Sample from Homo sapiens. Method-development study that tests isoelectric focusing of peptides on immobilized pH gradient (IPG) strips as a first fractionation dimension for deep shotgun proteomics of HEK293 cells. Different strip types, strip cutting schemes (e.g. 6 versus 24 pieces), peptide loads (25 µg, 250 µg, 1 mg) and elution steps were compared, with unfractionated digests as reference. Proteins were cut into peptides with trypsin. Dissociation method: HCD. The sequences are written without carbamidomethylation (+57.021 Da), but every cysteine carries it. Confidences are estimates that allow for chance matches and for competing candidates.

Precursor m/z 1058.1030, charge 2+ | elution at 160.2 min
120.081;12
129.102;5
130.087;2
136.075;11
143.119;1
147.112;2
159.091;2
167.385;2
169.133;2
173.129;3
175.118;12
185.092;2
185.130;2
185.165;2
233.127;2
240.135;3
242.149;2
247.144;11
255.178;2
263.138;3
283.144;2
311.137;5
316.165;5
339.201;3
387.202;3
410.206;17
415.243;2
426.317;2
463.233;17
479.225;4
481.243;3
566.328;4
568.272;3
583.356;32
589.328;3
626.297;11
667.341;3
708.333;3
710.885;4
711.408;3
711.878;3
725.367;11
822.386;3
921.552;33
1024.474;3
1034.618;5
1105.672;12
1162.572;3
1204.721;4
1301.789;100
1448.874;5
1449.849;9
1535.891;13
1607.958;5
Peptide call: VFYVASFPVALPLQPPTLR, confident
Calculated monoisotopic mass: 2114.1928 Da
Error: -0.7 ppm
Bond coverage: 12 of 18
Organism: Homo sapiens
Precursor neutral mass: 2114.191 Da
Stretches of unproven order: V1-F2, V4-A5, P12-L13, P15-L18
Ion assignments: y_1 +R = 175.118, y_5 = 583.356, y_6 +Q = 711.408, y_8 +PL = 921.552, y_9 +L = 1034.618, y_10 +A = 1105.672, y_11 +V = 1204.721, y_12 +P = 1301.789, y_13 +F = 1448.874, y_14 +S = 1535.891, b_2 +VF = 247.144, b_3 +Y = 410.206, b_6 +VAS = 667.341, y_5-NH3 = 566.328, LQ internal = 242.149, YV internal = 263.138, FY-CO internal = 283.144, FY internal = 311.137, PLQ internal = 339.201, FYVA internal = 481.243, Imm-F = 120.081, Imm-Y = 136.075